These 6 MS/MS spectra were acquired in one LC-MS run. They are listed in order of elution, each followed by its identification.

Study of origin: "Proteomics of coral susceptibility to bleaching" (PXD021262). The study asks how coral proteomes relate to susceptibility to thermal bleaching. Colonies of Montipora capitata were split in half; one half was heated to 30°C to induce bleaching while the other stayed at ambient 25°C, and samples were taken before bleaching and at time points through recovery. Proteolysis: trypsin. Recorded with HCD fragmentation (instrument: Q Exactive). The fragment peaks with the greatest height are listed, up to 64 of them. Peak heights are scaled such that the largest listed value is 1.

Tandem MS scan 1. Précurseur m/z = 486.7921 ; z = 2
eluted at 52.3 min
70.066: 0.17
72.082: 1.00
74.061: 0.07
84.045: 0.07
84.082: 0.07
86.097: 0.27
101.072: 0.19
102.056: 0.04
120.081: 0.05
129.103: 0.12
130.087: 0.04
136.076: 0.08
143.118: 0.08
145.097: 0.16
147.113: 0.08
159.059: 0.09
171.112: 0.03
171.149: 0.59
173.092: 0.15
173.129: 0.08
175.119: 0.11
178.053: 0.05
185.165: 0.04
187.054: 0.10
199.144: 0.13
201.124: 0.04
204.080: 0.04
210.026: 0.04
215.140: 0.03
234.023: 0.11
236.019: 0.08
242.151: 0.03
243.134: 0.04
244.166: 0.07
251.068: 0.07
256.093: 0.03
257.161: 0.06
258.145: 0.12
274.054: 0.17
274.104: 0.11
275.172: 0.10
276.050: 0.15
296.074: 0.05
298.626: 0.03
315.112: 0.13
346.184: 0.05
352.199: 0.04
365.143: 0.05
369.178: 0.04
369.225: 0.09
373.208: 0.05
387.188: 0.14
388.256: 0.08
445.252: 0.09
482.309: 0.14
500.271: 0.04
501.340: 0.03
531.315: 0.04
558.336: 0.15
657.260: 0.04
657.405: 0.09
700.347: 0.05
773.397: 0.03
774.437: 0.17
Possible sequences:
#1 VVGSELIQK	0.85
#2 something else	0.15
Elemental formula: C43H77N11O14 | Error: +4.6 ppm
Matched peaks:
- 72.082: immonium V
- 84.045: immonium E-H2O
- 84.082: immonium K-NH3
- 86.097: immonium L/I
- 101.072: immonium Q
- 102.056: immonium E
- 129.103: y1-H2O
- 130.087: y1-NH3
- 147.113: y1
- 171.149: a2
- 199.144: b2
- 256.093: int GSE-H2O
- 257.161: y2-H2O
- 258.145: y2-NH3
- 274.104: int GSE
- 275.172: y2
- 387.188: int GSEL
- 388.256: y3
- 501.340: y4
- 774.437: y7

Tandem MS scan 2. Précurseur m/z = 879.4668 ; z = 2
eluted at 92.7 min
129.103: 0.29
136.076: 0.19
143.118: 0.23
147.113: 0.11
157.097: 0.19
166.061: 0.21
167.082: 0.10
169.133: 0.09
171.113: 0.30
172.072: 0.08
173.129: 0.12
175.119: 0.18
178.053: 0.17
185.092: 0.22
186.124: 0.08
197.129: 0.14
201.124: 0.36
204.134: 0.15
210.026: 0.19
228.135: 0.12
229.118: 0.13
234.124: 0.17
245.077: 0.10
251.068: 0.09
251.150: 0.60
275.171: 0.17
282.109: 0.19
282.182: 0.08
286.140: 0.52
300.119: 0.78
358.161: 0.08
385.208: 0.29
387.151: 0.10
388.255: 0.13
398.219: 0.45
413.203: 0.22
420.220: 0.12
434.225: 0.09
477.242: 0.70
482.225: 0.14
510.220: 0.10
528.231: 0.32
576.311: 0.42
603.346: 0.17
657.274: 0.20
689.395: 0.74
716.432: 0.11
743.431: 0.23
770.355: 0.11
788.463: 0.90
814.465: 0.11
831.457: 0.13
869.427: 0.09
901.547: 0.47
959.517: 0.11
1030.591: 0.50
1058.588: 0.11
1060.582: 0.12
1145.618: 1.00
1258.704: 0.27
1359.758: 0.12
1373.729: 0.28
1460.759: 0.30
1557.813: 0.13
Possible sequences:
#1 LSPSDIDEIVLVGGSTR	0.99
Elemental formula: C75H128N20O28 | Error: -0.9 ppm
Matched peaks:
- 129.103: int VG-CO
- 157.097: int VG
- 167.082: int SP-H2O
- 173.129: a2
- 175.119: y1
- 185.092: int SP
- 201.124: b2
- 229.118: int DI
- 245.077: int DE
- 282.109: int PSD-H2O
- 300.119: int PSD
- 358.161: int IDE
- 385.208: b4
- 387.151: int SPSD
- 413.203: int PSDI
- 420.220: y4
- 477.242: y5
- 482.225: b5-H2O
- 528.231: int PSDID
- 576.311: y6
- 657.274: int PSDIDE
- 689.395: y7
- 788.463: y8
- 901.547: y9
- 1030.591: y10
- 1145.618: y11
- 1258.704: y12
- 1373.729: y13
- 1460.759: y14
- 1557.813: y15

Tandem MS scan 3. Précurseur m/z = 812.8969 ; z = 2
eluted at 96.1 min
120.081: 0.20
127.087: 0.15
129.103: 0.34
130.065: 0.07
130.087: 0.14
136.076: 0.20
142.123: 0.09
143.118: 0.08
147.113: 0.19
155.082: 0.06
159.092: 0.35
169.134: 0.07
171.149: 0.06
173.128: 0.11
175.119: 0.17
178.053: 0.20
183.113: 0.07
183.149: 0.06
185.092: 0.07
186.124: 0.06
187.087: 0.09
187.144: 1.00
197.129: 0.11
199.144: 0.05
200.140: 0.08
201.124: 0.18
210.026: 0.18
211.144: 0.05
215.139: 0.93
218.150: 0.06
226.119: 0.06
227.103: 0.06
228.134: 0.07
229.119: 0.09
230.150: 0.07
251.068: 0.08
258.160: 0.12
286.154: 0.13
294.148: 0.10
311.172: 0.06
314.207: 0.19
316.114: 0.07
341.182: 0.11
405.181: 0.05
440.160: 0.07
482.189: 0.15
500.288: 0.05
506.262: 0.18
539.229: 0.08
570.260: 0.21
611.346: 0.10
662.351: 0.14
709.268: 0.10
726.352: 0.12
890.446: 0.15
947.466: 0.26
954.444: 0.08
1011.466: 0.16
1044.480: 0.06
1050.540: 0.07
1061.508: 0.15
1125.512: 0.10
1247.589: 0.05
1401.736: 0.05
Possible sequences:
#1 TIVWNGPMGVFEM(+15.99)K	0.99
Elemental formula: C74H113N17O20S2 | Error: +0.2 ppm
Matched peaks:
- 120.081: immonium F
- 127.087: int GP-CO
- 129.103: y1-H2O
- 130.087: y1-NH3
- 147.113: y1
- 155.082: int GP
- 159.092: immonium W
- 187.144: a2
- 197.129: b2-H2O
- 215.139: b2
- 230.150: y2-CH4SO
- 258.160: int VW-CO
- 286.154: int VW
- 294.148: y2
- 314.207: b3
- 405.181: y3-H2O
- 500.288: b4
- 506.262: y4-CH4SO
- 570.260: y4
- 662.351: y6-CH4SO
- 726.352: y6
- 890.446: y8-CH4SO
- 947.466: y9-CH4SO
- 954.444: y8
- 1011.466: y9
- 1061.508: y10-CH4SO
- 1125.512: y10
- 1247.589: y11-CH4SO

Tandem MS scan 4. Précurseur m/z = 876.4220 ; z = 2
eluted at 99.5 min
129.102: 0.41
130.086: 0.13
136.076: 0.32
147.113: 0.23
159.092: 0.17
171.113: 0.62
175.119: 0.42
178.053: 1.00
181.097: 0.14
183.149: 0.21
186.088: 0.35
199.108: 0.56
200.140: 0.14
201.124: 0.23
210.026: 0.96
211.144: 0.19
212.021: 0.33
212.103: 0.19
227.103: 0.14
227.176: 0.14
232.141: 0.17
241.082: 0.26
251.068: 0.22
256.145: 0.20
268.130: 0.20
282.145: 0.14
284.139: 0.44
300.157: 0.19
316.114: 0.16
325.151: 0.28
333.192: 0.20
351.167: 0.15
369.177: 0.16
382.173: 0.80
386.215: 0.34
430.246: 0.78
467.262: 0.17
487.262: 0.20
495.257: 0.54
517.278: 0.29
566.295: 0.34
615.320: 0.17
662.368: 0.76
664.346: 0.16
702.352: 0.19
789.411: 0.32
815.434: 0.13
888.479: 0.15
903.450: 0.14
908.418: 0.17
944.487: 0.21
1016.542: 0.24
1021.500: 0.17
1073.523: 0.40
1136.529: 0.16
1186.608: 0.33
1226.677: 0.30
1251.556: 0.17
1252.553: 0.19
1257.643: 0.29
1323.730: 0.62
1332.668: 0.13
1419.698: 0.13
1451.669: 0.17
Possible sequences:
#1 GQFSTDDLVEEVEKR	0.90
Elemental formula: C74H118N20O29 | Error: -4.5 ppm
Matched peaks:
- 175.119: y1
- 186.088: b2
- 789.411: y6
- 888.479: y7
- 1332.668: y11
- 1419.698: y12

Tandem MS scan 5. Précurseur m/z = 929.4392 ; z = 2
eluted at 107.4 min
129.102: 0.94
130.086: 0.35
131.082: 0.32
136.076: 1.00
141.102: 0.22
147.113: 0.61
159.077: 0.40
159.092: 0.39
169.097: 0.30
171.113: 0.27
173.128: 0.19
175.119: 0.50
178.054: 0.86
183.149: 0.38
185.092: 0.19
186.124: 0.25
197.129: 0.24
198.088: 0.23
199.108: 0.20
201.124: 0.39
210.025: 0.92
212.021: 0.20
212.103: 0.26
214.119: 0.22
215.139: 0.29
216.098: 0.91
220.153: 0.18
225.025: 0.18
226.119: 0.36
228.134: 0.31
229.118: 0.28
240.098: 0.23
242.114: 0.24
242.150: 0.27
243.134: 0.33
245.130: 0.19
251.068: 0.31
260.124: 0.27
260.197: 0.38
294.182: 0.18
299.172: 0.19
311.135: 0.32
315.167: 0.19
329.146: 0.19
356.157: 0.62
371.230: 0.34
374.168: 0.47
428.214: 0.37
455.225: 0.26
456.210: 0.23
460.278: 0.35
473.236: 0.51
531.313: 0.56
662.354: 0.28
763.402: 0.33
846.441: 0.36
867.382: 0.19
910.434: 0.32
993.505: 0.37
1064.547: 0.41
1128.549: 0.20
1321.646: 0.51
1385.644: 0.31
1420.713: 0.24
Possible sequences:
#1 SATNVEQAFM(+15.99)TMAAEIK	0.99
Elemental formula: C78H128N20O28S2 | Error: -0.5 ppm
Matched peaks:
- 129.102: y1-H2O
- 130.086: y1-NH3
- 131.082: a2
- 147.113: y1
- 159.077: b2
- 242.114: b3-H2O
- 260.124: b3
- 260.197: y2
- 311.135: int EQA-H2O
- 315.167: int TNV
- 329.146: int EQA
- 356.157: b4-H2O
- 371.230: y3-H2O
- 374.168: b4
- 428.214: int VEQA
- 455.225: b5-H2O
- 456.210: b5-NH3
- 460.278: y4
- 473.236: b5
- 531.313: y5
- 662.354: y6
- 763.402: y7
- 846.441: y8-CH4SO
- 910.434: y8
- 993.505: y9-CH4SO
- 1064.547: y10-CH4SO
- 1128.549: y10
- 1321.646: y12-CH4SO
- 1385.644: y12
- 1420.713: y13-CH4SO

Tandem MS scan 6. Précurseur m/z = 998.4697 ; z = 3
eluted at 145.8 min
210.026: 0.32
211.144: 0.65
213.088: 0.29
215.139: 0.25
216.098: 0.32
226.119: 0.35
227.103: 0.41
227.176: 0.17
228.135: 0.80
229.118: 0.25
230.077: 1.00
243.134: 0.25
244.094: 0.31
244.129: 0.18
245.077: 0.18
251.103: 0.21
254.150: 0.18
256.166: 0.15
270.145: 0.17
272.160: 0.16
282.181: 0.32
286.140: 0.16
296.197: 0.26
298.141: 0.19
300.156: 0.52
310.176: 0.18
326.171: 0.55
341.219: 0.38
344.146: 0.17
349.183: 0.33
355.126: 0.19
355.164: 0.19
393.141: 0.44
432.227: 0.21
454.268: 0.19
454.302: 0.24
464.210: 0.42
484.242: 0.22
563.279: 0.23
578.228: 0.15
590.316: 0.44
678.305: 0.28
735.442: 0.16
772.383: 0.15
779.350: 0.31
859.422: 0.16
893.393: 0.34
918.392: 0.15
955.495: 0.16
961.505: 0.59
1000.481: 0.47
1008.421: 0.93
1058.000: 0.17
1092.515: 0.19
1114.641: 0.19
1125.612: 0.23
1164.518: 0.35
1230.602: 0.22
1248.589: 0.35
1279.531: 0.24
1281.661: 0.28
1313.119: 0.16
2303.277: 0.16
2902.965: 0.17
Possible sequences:
#1 INLLLEM(+15.99)ELGVTGGEEDGVDNTDVDSSR	0.90
Elemental formula: C122H201N33O52S | Error: +1.8 ppm
Matched peaks:
- 216.098: int TGG
- 228.135: b2
- 244.094: int GGE
- 300.156: int ELG
- 341.219: b3
- 349.183: y3
- 454.302: b4
- 464.210: y4
- 563.279: y5
- 678.305: y6
- 779.350: y7
- 893.393: y8
- 1008.421: y9
- 1164.518: y11
- 1279.531: y12